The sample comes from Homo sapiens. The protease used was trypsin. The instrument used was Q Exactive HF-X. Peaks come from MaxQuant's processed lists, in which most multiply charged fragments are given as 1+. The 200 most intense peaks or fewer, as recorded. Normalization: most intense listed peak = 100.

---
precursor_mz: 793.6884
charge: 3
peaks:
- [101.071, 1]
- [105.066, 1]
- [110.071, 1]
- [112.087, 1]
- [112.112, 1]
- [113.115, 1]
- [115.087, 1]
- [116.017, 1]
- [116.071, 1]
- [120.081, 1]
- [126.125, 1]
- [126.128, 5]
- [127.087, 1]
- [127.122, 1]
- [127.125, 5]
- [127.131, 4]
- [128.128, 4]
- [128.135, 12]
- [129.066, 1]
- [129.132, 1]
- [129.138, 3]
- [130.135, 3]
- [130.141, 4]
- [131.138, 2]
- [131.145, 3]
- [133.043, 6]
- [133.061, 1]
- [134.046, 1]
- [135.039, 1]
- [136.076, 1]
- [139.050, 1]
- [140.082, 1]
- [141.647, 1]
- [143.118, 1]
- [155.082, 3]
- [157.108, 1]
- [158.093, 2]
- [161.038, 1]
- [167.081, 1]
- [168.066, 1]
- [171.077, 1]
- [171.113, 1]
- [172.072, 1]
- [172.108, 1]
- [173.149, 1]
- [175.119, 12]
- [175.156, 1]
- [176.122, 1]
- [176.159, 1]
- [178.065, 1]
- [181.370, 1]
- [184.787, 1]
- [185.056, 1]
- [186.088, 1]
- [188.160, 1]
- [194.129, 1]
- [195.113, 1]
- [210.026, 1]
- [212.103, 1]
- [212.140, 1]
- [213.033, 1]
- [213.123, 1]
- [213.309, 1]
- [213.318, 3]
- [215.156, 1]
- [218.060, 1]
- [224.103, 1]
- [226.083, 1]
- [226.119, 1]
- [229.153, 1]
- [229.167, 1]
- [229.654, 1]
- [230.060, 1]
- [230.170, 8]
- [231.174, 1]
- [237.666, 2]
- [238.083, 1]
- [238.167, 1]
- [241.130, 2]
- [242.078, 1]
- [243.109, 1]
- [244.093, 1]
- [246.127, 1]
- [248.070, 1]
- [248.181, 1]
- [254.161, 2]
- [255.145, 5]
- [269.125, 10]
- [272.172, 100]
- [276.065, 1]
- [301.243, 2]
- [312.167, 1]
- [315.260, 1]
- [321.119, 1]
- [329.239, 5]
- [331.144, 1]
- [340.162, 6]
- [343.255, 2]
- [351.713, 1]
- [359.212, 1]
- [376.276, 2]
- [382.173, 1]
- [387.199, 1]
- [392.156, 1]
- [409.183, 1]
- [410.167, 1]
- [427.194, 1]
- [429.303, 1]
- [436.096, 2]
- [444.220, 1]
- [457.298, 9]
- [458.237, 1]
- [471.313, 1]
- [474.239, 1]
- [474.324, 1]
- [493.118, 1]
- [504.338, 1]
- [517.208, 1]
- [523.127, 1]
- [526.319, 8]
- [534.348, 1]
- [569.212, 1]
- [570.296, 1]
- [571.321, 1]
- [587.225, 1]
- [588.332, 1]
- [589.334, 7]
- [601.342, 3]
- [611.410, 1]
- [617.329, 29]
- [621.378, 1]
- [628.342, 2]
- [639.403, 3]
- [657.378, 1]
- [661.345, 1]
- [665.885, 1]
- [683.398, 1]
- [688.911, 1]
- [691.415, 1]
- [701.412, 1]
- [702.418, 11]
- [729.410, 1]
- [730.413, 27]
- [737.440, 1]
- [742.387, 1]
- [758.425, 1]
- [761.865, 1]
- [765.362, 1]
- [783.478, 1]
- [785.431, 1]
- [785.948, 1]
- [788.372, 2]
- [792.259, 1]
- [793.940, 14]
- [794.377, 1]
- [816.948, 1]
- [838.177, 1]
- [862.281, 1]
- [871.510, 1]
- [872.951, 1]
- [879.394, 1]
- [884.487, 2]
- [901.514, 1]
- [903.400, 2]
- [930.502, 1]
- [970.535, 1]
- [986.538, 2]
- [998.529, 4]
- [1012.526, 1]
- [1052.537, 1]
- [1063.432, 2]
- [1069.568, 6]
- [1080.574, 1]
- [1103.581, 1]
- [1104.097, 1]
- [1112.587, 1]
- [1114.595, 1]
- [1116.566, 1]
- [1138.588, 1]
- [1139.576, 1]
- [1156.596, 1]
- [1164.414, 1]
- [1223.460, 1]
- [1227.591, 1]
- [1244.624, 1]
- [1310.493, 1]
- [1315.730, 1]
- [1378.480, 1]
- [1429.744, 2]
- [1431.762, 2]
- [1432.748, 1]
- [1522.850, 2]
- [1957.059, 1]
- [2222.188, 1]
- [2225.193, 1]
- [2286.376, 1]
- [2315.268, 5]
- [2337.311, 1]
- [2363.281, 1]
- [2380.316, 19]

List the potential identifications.
[TMT6plex]-VQC[Carbamidomethyl]IPGNASC[Carbamidomethyl]C[Carbamidomethyl]DC[Carbamidomethyl]GLADPR
Posterior probability: 99%

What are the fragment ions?
101.071: immonium Q
112.087: immonium R-NH3
126.125: tag reporter
126.128: tag reporter
127.087: PG-CO internal
127.122: tag reporter
127.125: tag reporter
127.131: tag reporter
128.128: tag reporter
128.135: tag reporter
129.132: tag reporter
129.138: tag reporter
130.135: tag reporter
130.141: tag reporter
131.138: tag reporter
131.145: tag reporter
133.043: immonium C(cam)
134.046: immonium C(cam) M+1
143.118: GL-CO internal
155.082: PG internal
157.108: y1-H2O
158.093: y1-NH3
171.113: GL internal
172.072: GN internal
175.119: y1
176.122: y1 M+1
186.088: NA internal
218.060: C[Carbamidomethyl]G internal
230.060: SC[Carbamidomethyl]-H2O internal
230.170: tag ion
231.174: tag ion M+1
243.109: GNA internal
248.070: SC[Carbamidomethyl] internal
254.161: y2-H2O
255.145: y2-NH3
269.125: PGN internal
272.172: y2
276.065: C[Carbamidomethyl]D internal
301.243: a1
329.239: b1
331.144: C[Carbamidomethyl]GL internal
340.162: PGNA internal
387.199: y3
427.194: PGNAS internal
429.303: a2
436.096: C[Carbamidomethyl]C[Carbamidomethyl]D internal
457.298: b2
458.237: y4
493.118: C[Carbamidomethyl]DC[Carbamidomethyl]G internal
523.127: SC[Carbamidomethyl]C[Carbamidomethyl]D internal
571.321: y5
587.225: PGNASC[Carbamidomethyl] internal
589.334: a3
617.329: b3
628.342: y6
702.418: a4
730.413: b4
788.372: y7
884.487: b6
903.400: y8
970.535: a7
998.529: b7
1052.537: b8-NH3
1063.432: y9
1069.568: b8
1138.588: b9-H2O
1139.576: b9-NH3
1156.596: b9
1223.460: y10
1310.493: y11